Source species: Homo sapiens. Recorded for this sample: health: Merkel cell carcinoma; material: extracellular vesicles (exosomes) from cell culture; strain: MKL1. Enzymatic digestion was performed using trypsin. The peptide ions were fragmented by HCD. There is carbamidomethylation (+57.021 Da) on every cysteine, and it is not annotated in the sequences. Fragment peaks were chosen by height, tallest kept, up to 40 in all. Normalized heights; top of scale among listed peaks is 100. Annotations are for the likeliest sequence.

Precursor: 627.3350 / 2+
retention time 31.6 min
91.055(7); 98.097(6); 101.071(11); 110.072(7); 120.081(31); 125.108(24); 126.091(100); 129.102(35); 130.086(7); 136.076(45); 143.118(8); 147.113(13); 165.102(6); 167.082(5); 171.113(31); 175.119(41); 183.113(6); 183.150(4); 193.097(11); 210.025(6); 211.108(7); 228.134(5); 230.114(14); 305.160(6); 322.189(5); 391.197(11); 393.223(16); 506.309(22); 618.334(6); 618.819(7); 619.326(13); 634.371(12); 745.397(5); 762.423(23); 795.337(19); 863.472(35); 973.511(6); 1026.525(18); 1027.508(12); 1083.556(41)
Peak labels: y1 = 175.119, y2 = 322.189, y3 = 393.223, y4 = 506.309, y5 = 634.371, y6 = 762.423, y7 = 863.472, y8 = 1026.525, y9 = 1083.556, b1 = 171.113, b2 = 228.134, b3 = 391.197, y2-17 = 305.160, y6-17 = 745.397, b2-17 = 211.108, a1 = 143.118, precursor-18(2+) = 618.334, precursor-17(2+) = 618.819, internal TQ = 230.114, immonium Q = 101.071, immonium F = 120.081, immonium Y = 136.076
Assignment: (ac)-KGYTQQLAFR (prob. 0.99)
Mods: acetylation on the N-terminus; Formula: C57H88N16O16; Theoretical neutral mass: 1252.6564 Da; Share of listed intensity explained: 58%; Source protein: Complement C3 (C3, P01024); Protein's organism: Homo sapiens; Observed mass: 1252.655 Da